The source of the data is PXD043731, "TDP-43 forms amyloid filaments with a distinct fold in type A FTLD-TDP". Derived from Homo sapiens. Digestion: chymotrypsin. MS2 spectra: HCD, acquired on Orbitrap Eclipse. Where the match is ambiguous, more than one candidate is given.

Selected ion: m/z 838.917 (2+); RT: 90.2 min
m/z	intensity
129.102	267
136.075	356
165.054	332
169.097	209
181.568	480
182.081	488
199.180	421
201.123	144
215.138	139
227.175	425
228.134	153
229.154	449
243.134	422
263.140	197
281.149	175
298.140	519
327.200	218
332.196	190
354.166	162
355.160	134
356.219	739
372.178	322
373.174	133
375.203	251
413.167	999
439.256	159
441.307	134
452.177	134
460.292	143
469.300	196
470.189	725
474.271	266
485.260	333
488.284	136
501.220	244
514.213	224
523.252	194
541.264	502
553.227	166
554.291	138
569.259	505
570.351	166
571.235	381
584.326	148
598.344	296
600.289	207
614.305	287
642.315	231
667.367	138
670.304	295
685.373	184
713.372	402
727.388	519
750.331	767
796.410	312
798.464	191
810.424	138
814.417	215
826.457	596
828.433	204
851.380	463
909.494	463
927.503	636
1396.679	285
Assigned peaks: Y immonium at 136.08, y1+ at 182.08, a2+ at 199.18, b2+ at 227.18, y2-H2O+ at 263.14, y2+ at 281.15, internal PAE at 298.14, internal ELE-H2O at 354.17, b3+ at 356.22, internal ELE at 372.18, internal PAED at 413.17, a4+ at 441.31, b4+ at 469.30, internal PAEDG at 470.19, internal LELE at 485.26, internal ELEE at 501.22, internal PAEDGV at 569.26, a5+ at 570.35, b5+ at 598.34, b6+ at 727.39, y7+ at 750.33, a7+ at 798.46, b7+ at 826.46, y8+ at 851.38, b8-H2O+ at 909.49, b8+ at 927.50, b13+ at 1396.68
Interpretation: LLELEEVTPAEDGVY
Chance of being right: 99%
PTMs: none
Calculated monoisotopic mass: 1675.8192 Da
Intensity explained: 56%
Cleavages seen: 9 of 14
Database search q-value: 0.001
Protein match: Myelin-associated glycoprotein (MAG, P20916)
Order not fixed by the main ion series: P9-G13